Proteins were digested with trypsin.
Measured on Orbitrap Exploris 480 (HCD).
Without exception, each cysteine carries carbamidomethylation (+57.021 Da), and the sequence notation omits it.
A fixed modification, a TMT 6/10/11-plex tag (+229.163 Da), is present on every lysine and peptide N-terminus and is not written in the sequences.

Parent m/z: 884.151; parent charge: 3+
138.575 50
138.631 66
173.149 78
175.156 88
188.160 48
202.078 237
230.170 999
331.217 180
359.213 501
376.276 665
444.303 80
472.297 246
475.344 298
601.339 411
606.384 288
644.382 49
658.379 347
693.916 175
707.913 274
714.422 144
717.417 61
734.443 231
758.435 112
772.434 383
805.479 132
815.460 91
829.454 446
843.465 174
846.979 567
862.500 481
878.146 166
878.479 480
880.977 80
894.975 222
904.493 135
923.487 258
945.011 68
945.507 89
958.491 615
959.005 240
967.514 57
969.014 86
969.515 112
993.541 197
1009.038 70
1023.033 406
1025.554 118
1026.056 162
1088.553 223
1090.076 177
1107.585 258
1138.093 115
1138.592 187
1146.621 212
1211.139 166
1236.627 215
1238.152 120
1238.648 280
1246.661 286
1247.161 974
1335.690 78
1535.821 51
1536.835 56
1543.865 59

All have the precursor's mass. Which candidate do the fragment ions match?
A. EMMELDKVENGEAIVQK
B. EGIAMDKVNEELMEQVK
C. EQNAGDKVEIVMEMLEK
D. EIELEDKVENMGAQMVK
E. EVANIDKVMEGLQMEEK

The answer is D, EIELEDKVENMGAQMVK. b and y ions matched: 6 for A, 7 for B, 7 for C, 33 for D and 5 for E.

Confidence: 99%
Peak labels:
230.170 whole tag
331.217 a(1)
359.213 b(1)
376.276 y(1)
444.303 a(2)
472.297 b(2)
475.344 y(2)
601.339 b(3)
606.384 y(3)
658.379 b(7)++
707.913 b(8)++
714.422 b(4)
717.417 y(4)-NH3
734.443 y(4)
772.434 b(9)++
805.479 y(5)
829.454 b(10)++
843.465 b(5)
846.979 y(11)++
862.500 y(6)
878.146 precursor-H2O+++
878.479 precursor-NH3+++
894.975 b(11)++
904.493 y(12)++
923.487 b(12)++
958.491 b(6)
959.005 b(13)++
969.014 y(13)++
969.515 y(13)++ isotope
993.541 y(7)
1023.033 b(14)++
1025.554 y(14)++
1026.056 y(14)++ isotope
1088.553 b(15)++
1090.076 y(15)++
1107.585 y(8)
1138.093 b(16)++
1138.592 b(16)++ isotope
1146.621 y(16)++
1236.627 y(9)
1335.690 y(10)
1543.865 b(9)